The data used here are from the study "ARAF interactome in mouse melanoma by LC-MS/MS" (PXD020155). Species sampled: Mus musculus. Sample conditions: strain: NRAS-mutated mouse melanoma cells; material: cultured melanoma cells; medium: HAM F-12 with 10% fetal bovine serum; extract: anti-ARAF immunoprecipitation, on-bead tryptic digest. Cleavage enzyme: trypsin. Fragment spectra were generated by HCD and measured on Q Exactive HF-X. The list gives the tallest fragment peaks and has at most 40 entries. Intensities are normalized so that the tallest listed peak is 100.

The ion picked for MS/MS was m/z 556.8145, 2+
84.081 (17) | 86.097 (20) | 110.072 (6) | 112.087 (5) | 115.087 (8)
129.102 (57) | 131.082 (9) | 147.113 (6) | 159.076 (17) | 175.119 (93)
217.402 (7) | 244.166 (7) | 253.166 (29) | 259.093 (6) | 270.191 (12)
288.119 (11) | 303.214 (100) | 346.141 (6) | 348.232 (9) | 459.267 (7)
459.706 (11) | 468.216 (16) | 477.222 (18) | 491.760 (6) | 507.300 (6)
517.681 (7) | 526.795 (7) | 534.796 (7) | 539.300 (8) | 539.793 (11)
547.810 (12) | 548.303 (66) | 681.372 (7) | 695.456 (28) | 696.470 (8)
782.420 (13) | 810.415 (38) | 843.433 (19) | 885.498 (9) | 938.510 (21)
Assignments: y1 +R 175.119; y2 +K 303.214; y6 843.433; b2 +LR 270.191; b5 +TFY 681.372; b6 +E 810.415; b7 +K 938.510; y7-NH3(2+) 491.760; b2-NH3 253.166; a6 782.420; prec-H2O(2+) 547.810; prec-NH3(2+) 548.303; Imm-K-NH3 84.081; Imm-L/I 86.097; Imm-R-NH3 112.087
Rank 1: LRTFYEKR
P(correct): 0.99
Modified residues: none | Elemental formula: C51H81N15O13 | Calculated mass: 1111.6138 Da | Matched intensity: 61% | Bond coverage: 4 of 7 | Protein's organism: Mus musculus | Observed mass: 1111.614 Da